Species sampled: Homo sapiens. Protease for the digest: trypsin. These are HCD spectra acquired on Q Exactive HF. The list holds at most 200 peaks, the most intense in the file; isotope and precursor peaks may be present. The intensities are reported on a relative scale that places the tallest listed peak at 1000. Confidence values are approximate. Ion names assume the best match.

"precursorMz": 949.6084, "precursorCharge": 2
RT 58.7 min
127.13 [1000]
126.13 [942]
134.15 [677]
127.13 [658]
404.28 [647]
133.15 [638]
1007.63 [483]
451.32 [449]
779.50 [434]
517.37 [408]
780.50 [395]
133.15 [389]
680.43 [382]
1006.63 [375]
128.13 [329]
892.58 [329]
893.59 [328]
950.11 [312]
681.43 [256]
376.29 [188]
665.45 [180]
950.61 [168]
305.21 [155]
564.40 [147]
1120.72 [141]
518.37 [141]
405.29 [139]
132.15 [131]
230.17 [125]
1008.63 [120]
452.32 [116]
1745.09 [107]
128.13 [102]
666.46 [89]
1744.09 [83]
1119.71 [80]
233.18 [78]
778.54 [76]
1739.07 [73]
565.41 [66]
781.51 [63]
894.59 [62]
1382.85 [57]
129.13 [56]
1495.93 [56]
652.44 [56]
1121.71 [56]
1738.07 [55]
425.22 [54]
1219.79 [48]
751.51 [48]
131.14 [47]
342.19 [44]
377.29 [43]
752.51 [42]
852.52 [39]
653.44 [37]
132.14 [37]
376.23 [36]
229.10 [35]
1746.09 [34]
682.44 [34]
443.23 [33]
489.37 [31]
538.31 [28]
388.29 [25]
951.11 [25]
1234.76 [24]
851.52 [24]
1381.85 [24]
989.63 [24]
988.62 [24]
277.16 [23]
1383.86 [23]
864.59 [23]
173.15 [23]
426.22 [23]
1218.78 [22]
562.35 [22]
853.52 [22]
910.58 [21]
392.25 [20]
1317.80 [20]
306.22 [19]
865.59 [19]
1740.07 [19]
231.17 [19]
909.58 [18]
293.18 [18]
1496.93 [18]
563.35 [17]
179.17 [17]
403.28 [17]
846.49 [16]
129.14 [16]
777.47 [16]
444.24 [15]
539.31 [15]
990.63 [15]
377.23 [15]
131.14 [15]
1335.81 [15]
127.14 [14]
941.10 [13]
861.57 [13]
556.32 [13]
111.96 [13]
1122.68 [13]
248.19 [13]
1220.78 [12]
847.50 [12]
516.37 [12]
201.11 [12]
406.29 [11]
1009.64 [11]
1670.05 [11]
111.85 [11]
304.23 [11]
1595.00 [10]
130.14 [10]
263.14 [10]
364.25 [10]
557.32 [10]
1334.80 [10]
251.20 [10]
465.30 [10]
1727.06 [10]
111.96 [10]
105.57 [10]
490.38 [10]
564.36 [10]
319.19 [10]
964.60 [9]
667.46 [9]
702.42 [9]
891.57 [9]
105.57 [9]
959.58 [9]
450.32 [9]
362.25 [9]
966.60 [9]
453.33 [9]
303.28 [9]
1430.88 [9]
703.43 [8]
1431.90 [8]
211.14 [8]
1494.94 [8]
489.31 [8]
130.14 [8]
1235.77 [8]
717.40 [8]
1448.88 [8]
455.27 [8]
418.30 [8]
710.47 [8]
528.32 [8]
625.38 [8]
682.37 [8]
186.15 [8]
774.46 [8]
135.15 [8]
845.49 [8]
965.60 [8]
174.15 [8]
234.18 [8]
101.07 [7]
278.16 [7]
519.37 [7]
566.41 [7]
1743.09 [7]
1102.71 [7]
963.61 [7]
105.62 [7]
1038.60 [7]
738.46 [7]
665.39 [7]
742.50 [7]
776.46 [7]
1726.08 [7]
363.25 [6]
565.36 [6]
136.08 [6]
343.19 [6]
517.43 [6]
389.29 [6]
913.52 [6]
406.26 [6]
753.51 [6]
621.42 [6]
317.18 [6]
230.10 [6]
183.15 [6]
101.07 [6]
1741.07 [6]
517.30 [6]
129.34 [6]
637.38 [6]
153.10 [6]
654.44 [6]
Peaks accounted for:
451.32	y1 +K[+304.2071]
564.40	y2 +I
665.45	y3 +T
778.54	y4 +L
909.58	y5 +M
1006.63	y6 +P
1119.71	y7 +L
1218.78	y8 +V
1381.85	y9 +Y
1494.94	y10 +I
404.28	b1 +[+304.2071]-V
517.37	b2 +I
680.43	b3 +Y
779.50	b4 +V
892.58	b5 +L
989.63	b6 +P
1334.80	b9 +MLT
891.57	y5-H2O
988.62	y6-H2O
376.29	a1
489.37	a2
652.44	a3
751.51	a4
864.59	a5
941.10	precursor-NH3++
183.15	internal LP-CO
201.11	internal PM-CO
211.14	internal LP
229.10	internal PM
263.14	internal YV
277.16	internal IY
342.19	internal LPM
376.23	internal IYV
443.23	internal PMLT
455.27	internal LPML
489.31	internal IYVL
556.32	internal PMLTI
136.08	immonium Y
305.21	intact tag
126.13	tag reporter
127.13	tag reporter
127.13	tag reporter
127.14	tag reporter
128.13	tag reporter
128.13	tag reporter
129.13	tag reporter
129.14	tag reporter
130.14	tag reporter
130.14	tag reporter
131.14	tag reporter
131.14	tag reporter
132.14	tag reporter
132.15	tag reporter
133.15	tag reporter
133.15	tag reporter
134.15	tag reporter
135.15	tag reporter
230.10	internal PM iso1
278.16	internal IY iso1
306.22	intact tag iso1
343.19	internal LPM iso1
377.23	internal IYV iso1
377.29	a1 iso1
405.29	b1 iso1
406.29	b1 iso2
444.24	internal PMLT iso1
452.32	y1 iso1
453.33	y1 iso2
490.38	a2 iso1
518.37	b2 iso1
519.37	b2 iso2
557.32	internal PMLTI iso1
565.41	y2 iso1
566.41	y2 iso2
653.44	a3 iso1
654.44	a3 iso2
666.46	y3 iso1
667.46	y3 iso2
681.43	b3 iso1
682.44	b3 iso2
752.51	a4 iso1
753.51	a4 iso2
780.50	b4 iso1
781.51	b4 iso2
865.59	a5 iso1
893.59	b5 iso1
894.59	b5 iso2
910.58	y5 iso1
1335.81	b9 iso1
Peptide call: [+304.2071]-VIYVLPMLTIK[+304.2071] - 99%
Mods: a TMTpro tag on the N-terminus and a TMTpro tag on K11
Protein: Leucine--tRNA ligase, cytoplasmic (LARS1, Q9P2J5)
Position in protein: 371-381
Species: Homo sapiens
Measured neutral mass: 1897.202 Da
Residues whose order the peaks leave open: none